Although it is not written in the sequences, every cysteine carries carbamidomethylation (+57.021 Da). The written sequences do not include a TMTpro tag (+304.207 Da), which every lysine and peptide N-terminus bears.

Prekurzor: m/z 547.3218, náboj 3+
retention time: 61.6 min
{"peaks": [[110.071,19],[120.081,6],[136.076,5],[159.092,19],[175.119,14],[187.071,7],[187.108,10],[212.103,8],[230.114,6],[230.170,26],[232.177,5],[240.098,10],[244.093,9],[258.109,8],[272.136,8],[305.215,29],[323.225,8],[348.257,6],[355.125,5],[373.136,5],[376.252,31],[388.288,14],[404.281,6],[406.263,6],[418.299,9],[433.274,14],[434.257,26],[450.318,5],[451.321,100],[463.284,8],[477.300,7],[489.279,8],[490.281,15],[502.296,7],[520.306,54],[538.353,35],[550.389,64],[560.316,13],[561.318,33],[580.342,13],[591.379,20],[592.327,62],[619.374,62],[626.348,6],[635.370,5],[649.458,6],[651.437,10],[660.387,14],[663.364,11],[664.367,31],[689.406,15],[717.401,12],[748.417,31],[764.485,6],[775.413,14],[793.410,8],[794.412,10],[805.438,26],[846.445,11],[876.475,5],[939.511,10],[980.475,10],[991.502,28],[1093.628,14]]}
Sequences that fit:
1) ASGVEGADVVK, probability 0.99
Molecular formula: C59[13C]14H124N14[15N]4O23 | Precursor error: -0.1 ppm | Explained intensity: 48% | Cleavages seen: 10 of 10 | Protein: Hexokinase-1 (Hk1, P17710) | Residues: 233-243 | Species: Mus musculus | Order taken from the database: none
Fragment assignments: int EG at 187.071; int EGA-H2O at 240.098; int GAD at 244.093; int EGA at 258.109; cleaved tag at 305.215; a1 at 348.257; int EGAD at 373.136; b1 at 376.252; y1 at 451.321; b2 at 463.284; b3-H2O at 502.296; b3 at 520.306; y2 at 550.389; y9-H2O(2+) at 580.342; a4 at 591.379; b4 at 619.374; y3 at 649.458; b5 at 748.417; y4 at 764.485; b6 at 805.438; b7 at 876.475; b8 at 991.502
Probable second peptide in the scan: ATDAEADVASLNR, charge 3, m/z 546.29; its peaks: y1 at 175.119; b2 at 477.300; y4 at 489.279; y5 at 560.316; b3 at 592.327; b4 at 663.364

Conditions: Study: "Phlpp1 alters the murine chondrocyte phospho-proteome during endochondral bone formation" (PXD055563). Species sampled: Mus musculus. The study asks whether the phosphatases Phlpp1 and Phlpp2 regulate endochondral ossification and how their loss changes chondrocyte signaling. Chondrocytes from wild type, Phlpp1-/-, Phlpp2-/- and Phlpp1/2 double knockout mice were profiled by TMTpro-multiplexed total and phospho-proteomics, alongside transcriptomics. Experimental condition: material: chondrocytes; extract: total protein (unenriched); fraction: 10. Cleavage enzyme: trypsin. The peptides were measured on Orbitrap Fusion Lumos.